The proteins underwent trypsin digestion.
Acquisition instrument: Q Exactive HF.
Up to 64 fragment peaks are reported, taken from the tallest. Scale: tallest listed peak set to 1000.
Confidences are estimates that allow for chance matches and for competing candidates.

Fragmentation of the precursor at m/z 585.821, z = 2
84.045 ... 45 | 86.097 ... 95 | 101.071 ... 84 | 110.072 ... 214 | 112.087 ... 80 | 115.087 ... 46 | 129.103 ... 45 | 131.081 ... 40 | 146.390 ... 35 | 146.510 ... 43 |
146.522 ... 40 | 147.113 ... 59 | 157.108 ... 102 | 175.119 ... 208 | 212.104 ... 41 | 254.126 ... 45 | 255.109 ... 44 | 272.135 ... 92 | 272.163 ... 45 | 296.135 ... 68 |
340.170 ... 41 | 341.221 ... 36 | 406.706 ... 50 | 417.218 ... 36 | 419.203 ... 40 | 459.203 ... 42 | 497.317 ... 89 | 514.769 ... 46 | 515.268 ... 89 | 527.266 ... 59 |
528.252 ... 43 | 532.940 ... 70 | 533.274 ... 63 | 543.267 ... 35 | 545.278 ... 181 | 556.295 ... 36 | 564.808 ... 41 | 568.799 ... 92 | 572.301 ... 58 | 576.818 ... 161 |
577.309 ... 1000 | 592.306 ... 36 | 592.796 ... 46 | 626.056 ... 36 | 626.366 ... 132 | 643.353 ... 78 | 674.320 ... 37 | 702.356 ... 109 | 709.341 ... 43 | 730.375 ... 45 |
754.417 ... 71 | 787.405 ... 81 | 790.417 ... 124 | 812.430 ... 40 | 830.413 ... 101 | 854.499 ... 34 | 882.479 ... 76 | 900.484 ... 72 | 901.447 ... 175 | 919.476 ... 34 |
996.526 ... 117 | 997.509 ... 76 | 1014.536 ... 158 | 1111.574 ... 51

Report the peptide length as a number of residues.
Its length is 10 residues.

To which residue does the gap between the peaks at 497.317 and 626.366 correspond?
The residue matching the gap of 129.049 is glutamate (E), residue mass 129.043.

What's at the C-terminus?
Arginine, symbol R.

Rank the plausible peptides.
RNIIEQGANR
Reliability: 0.99

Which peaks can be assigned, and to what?
175.119: y(1) +R
417.218: y(4) +GAN
545.278: y(5) +Q
674.320: y(6) +E
787.405: y(7) +I
900.484: y(8) +I
1014.536: y(9) +N
497.317: b(4)
626.366: b(5) +E
754.417: b(6) +Q
882.479: b(8) +GA
996.526: b(9) +N
157.108: y(1)-H2O
272.135: y(2)-NH3
528.252: y(5)-NH3
997.509: y(9)-NH3
254.126: b(2)-NH3
576.818: precursor-H2O++
577.309: precursor-NH3++
341.221: internal NII
84.045: imm(E-H2O)
86.097: imm(L/I)
101.071: imm(Q)
112.087: imm(R-NH3)

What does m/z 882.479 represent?
m/z 882.479 is labelled b(8), which refers to the first 8 residues (RNIIEQGA), charge 1+.

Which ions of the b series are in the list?
b4, b5, b6, b8 and b9.

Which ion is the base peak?
m/z 577.309 is due to precursor-NH3++, that is, the whole peptide after loss of ammonia.